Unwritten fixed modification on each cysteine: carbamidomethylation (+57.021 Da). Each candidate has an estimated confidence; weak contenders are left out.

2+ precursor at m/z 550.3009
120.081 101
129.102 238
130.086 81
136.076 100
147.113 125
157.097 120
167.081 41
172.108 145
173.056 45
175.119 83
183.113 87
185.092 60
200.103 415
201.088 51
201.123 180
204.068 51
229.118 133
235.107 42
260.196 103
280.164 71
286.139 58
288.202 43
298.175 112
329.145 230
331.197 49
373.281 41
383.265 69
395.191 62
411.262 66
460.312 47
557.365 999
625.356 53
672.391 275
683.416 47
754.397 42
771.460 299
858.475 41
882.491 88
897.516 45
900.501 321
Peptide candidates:
- [+43.0058]-GVEVDPSLIK (0.99)
Modifications: carbamylation on the N-terminus; Elemental formula: C48H82N12O17; Monoisotopic mass: 1098.5921 Da; Precursor error: -4.4 ppm; Explained intensity: 81%; Cleavages seen: 8 of 9; Taxon: Homo sapiens
Peak labels: 129.10 -> y1-H2O+, 130.09 -> y1-NH3+, 147.11 -> y1+, 157.10 -> int(PS-CO), 167.08 -> int(PS-H2O), 172.11 -> a2+, 183.11 -> int(SL-H2O), 185.09 -> int(PS), 200.10 -> b2+, 201.12 -> int(SL), 229.12 -> int(VE), 260.20 -> y2+, 280.16 -> int(PSL-H2O), 298.18 -> int(PSL), 329.15 -> b3+, 373.28 -> y3+, 411.26 -> int(PSLI), 460.31 -> y4+, 557.37 -> y5+, 672.39 -> y6+, 771.46 -> y7+, 882.49 -> y8-H2O+, 900.50 -> y8+

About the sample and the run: The origin of the sample is Homo sapiens. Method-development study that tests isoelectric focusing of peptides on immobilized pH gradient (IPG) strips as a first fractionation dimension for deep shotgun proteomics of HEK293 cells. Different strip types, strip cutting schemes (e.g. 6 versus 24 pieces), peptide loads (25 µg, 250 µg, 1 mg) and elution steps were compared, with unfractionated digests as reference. Protease: trypsin. Method used for fragmentation: HCD.